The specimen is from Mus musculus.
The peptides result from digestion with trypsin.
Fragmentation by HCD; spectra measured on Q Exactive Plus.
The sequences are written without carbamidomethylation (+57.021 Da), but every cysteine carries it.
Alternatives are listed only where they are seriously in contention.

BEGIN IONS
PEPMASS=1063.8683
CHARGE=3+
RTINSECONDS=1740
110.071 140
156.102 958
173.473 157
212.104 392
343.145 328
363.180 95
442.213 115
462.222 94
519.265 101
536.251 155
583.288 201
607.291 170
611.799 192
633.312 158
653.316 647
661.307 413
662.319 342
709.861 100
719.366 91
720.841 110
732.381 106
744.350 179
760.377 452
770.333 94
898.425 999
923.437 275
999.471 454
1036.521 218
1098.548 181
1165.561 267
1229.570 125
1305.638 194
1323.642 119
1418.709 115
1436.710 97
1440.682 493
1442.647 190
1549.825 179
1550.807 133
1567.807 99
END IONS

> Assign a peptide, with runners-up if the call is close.
ALSDHHVYLEGTLLK[Lactyl]PNMVTPGHACTQK
Chance of being right: 90%

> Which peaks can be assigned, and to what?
[(110.071, "immonium H"), (212.104, "internal PN"), (343.145, "internal PNM"), (363.180, "internal PGHA"), (442.213, "internal PNMV"), (462.222, "b8++"), (536.251, "y4"), (583.288, "b10++"), (607.291, "y5"), (611.799, "b11++"), (633.312, "a6"), (653.316, "b12-H2O++"), (661.307, "b6"), (662.319, "b12++"), (709.861, "b13-H2O++"), (720.841, "y13++"), (732.381, "a7"), (744.350, "y6"), (760.377, "b7"), (898.425, "y8"), (923.437, "b8"), (999.471, "y9"), (1036.521, "b9"), (1098.548, "y10"), (1165.561, "b10"), (1229.570, "y11"), (1305.638, "b12-H2O"), (1323.642, "b12"), (1418.709, "b13-H2O"), (1436.710, "b13"), (1440.682, "y13"), (1549.825, "b14")]

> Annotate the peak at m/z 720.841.
At m/z 720.841 the ion is y13++, which denotes the last 13 residues (PNMVTPGHACTQK), charge 2+.